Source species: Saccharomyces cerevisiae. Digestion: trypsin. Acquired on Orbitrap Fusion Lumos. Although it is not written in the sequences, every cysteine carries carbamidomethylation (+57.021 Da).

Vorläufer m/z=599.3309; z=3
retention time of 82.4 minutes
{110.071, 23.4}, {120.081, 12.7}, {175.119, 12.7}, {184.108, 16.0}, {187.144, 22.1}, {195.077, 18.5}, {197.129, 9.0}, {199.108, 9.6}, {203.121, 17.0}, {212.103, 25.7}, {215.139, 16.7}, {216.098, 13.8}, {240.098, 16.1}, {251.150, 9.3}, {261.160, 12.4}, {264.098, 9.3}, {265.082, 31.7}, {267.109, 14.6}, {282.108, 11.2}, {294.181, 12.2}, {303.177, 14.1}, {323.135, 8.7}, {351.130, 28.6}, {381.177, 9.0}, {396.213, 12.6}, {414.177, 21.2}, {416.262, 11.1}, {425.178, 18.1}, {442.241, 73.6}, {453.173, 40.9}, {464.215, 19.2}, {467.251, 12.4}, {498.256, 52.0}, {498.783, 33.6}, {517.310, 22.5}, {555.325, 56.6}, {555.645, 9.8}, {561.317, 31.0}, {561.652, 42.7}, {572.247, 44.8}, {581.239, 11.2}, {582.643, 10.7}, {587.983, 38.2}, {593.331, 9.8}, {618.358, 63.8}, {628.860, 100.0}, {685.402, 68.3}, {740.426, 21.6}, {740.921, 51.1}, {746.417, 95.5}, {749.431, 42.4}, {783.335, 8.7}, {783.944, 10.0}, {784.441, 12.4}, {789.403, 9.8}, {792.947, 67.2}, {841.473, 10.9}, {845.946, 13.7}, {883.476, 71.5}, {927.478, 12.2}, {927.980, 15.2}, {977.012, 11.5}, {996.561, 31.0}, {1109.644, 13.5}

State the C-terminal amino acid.
Arginine, R.

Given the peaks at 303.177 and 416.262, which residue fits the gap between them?
The spacing comes out at 113.085. That corresponds to leucine or isoleucine (L/I), residue mass 113.084.

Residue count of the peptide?
It has 16 residues.

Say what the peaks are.
110.071 is imm(H), 120.081 is imm(F), 175.119 is y1, 184.108 is a2, 187.144 is internal TL-CO, 195.077 is b2-NH3, 197.129 is internal TL-H2O, 212.103 is b2, 215.139 is internal TL, 216.098 is internal SQ, 251.150 is internal LH, 261.160 is internal LF, 282.108 is b3-NH3, 303.177 is y3, 416.262 is y4, 442.241 is y8^2+, 498.783 is y9^2+, 517.310 is y5, 555.325 is y10^2+, 561.317 is y15^3+, 561.652 is y15^3+ 13C, 593.331 is parent-H2O^3+, 618.358 is y6, 628.860 is y11^2+, 685.402 is y12^2+, 740.426 is y13-H2O^2+, 740.921 is y13-NH3^2+, 746.417 is y7, 749.431 is y13^2+, 783.944 is y14-H2O^2+, 784.441 is y14-NH3^2+, 792.947 is y14^2+, 841.473 is y15^2+, 883.476 is y8, 996.561 is y9, 1109.644 is y10

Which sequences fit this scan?
NPSQLFLLHQTTLGAR
Match probability: 99%